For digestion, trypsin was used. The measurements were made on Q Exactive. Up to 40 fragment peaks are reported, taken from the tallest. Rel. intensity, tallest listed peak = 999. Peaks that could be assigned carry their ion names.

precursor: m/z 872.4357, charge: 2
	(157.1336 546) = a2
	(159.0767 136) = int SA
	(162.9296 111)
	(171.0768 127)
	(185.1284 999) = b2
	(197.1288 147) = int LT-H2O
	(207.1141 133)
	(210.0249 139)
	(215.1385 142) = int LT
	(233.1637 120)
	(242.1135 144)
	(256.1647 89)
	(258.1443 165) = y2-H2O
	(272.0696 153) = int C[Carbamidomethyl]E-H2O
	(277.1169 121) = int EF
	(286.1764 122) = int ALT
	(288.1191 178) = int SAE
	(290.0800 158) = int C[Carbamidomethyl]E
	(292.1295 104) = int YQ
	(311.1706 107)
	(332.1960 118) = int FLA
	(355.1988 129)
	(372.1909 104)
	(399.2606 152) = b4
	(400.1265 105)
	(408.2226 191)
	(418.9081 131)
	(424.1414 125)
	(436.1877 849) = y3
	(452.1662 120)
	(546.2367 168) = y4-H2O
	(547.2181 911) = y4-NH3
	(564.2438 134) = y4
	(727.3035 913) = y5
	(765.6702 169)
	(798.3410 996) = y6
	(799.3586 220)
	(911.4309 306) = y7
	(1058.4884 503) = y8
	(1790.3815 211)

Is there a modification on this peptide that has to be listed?
Yes. Mods: carbamidomethylation on C13.

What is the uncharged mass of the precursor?
The neutral mass is 1742.857 Da, from (m/z − 1.00728) × 2.

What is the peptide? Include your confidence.
1) LALTSAEFLAYQC[Carbamidomethyl]EK | very strong

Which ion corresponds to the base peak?
The identity of the m/z 185.1284 peak is b2: the first 2 residues (LA), charge 1+.